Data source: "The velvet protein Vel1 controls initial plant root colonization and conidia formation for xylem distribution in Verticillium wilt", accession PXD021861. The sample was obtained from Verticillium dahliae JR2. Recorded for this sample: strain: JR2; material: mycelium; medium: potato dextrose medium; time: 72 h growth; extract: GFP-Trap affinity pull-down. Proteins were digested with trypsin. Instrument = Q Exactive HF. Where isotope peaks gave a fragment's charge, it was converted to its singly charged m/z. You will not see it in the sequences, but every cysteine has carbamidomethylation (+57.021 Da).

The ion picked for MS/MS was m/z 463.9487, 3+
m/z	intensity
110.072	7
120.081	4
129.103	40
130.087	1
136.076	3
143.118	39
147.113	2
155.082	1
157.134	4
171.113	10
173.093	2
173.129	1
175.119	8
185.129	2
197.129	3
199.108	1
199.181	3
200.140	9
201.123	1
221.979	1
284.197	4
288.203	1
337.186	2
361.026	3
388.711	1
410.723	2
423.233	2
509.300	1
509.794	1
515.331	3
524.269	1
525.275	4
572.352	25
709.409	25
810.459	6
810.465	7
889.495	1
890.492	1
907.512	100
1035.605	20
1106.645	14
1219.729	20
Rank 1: GLLAKPTHGNIIR 0.99
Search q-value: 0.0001 | Taxon: Verticillium dahliae | Order not shown by the fragments: G1-L2, N10-I11
Ion assignments:
907.512  y8
143.118  a2
709.409  y6
572.352  y5
1035.605  y9
1219.729  y11
1106.645  y10
171.113  b2
200.140  internal-AK
175.119  y1
110.072  imm(H)
810.459  y7
284.197  b3
157.134  internal-LA-28
515.331  y4
185.129  internal-LA
288.203  y2
890.492  y8-17
509.300  y9-18(2+)
509.794  y9-17(2+)
199.108  internal-PT
889.495  y8-18